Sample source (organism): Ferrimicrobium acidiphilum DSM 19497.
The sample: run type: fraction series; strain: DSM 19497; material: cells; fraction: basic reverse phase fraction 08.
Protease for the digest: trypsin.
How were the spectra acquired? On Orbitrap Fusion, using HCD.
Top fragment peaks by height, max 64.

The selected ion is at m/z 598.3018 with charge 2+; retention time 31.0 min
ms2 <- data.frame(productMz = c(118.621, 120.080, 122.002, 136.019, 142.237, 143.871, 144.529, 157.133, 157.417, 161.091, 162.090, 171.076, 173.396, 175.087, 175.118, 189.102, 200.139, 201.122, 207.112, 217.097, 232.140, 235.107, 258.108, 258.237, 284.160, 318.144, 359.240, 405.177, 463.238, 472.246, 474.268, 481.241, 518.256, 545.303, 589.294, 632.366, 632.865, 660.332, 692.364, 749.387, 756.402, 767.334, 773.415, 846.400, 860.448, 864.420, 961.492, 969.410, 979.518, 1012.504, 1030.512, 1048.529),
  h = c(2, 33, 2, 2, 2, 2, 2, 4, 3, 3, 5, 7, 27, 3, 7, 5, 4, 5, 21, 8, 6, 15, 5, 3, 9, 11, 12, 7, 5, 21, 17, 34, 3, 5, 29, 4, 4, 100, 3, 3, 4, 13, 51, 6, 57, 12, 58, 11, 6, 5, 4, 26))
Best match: FSTSLADDLAR (99%)
Calculated mass: 1194.5881 Da | Precursor mass error: +0.8 ppm | Intensity explained: 70% | Bonds covered: 9 of 10 | Organism: Ferrimicrobium acidiphilum | Measured neutral mass: 1194.589 Da
Matched peaks:
- immonium F, 120.08
- y1, 175.12
- int SL, 201.12
- a2, 207.11
- b2-H2O, 217.10
- b2, 235.11
- b3-H2O, 318.14
- y3, 359.24
- b4-H2O, 405.18
- y9-H2O^2+, 472.25
- y4, 474.27
- b5-H2O, 518.26
- y5, 589.29
- y6, 660.33
- y7, 773.42
- y8, 860.45
- y9, 961.49
- y10-H2O, 1030.51
- y10, 1048.53